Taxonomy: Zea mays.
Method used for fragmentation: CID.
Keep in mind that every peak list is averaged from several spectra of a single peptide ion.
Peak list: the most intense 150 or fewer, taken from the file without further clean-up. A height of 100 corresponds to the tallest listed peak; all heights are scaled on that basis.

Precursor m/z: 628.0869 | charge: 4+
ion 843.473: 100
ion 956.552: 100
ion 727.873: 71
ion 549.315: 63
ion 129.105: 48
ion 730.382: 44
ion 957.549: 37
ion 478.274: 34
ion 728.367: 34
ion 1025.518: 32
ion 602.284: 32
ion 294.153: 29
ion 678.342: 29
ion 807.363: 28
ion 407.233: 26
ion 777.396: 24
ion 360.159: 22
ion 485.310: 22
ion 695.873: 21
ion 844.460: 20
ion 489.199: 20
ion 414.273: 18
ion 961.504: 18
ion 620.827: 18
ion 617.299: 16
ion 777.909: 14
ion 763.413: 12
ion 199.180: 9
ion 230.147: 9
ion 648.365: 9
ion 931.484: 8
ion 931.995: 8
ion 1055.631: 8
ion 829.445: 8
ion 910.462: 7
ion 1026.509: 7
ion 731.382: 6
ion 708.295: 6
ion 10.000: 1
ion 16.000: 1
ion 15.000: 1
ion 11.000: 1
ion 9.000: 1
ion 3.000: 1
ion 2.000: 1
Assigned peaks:
  129.105 y1-H2O
  199.180 a2
  294.153 y2
  360.159 int. PFD
  407.233 y3
  414.273 y4-CH4SO
  478.274 y4
  485.310 y5-CH4SO
  489.199 int. PFDE
  549.315 y5
  602.284 int. PFDEL
  620.827 y11++
  648.365 y6
  678.342 y12++
  695.873 y13-CH4SO++
  727.873 y13++
  728.367 y13++ isotope
  763.413 y7
  777.396 y14++
  777.909 y14++ isotope
  843.473 b7
  910.462 y8
  931.484 b16++
  931.995 b16++ isotope
  956.552 b8
  957.549 b8 isotope
  961.504 y9-CH4SO
  1025.518 y9
  1026.509 y9 isotope
  1055.631 b9
Proposed sequence: LLKPFDELVVDSKDFDVAALM[Oxidation]K
Confidence: firm
Lower-ranked matches: n/a
Monoisotopic mass: 2508.3186 Da
Explained intensity: 86%
Cleavages seen: 13 of 21
Species: Zea mays